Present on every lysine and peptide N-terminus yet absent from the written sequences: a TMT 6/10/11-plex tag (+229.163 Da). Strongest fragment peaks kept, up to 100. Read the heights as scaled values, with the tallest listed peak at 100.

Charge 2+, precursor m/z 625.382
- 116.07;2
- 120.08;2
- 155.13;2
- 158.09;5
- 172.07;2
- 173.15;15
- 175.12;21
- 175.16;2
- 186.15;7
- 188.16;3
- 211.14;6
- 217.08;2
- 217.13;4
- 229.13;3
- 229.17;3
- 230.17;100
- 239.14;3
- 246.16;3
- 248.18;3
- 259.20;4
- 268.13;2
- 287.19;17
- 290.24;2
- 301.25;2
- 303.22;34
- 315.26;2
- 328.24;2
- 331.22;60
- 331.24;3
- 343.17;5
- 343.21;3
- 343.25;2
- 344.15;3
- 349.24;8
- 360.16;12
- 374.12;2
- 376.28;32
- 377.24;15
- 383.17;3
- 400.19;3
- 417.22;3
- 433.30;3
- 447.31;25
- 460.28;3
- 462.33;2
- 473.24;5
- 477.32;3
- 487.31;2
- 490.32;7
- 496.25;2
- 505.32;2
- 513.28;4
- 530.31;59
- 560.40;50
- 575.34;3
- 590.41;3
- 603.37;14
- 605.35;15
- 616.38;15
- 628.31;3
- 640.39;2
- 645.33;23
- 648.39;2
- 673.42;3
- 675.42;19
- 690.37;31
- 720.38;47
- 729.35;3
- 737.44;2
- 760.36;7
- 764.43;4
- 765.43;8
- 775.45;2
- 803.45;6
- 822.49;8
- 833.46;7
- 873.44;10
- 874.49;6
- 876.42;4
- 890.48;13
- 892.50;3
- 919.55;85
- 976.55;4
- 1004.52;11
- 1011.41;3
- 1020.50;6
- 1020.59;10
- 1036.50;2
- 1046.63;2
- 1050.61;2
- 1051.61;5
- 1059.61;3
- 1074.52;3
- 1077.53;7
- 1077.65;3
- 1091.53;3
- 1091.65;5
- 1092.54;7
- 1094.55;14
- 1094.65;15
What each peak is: 120.08 -> immonium F; 230.17 -> cleaved tag; 303.22 -> a1; 331.22 -> b1; 360.16 -> internal PFD; 376.28 -> y1; 447.31 -> y2; 460.28 -> y6 2+; 473.24 -> internal PFDL; 560.40 -> y3; 575.34 -> b3; 616.38 -> precursor-H2O 2+; 675.42 -> y4; 690.37 -> b4; 775.45 -> a5; 803.45 -> b5; 822.49 -> y5; 874.49 -> b6; 919.55 -> y6
Proposed peptide: TPFDLAK
Confidence: firm, 99%
Chemical formula: C53[13C]8H98N10[15N]2O15; Share of listed intensity explained: 49%; Bonds covered: 6 of 6; Neutral mass: 1248.749 Da; Order not fixed by the main ion series: none

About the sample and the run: organism=Canis lupus familiaris. The enzyme used for digestion was trypsin. What were the spectra measured on? Orbitrap Fusion Lumos.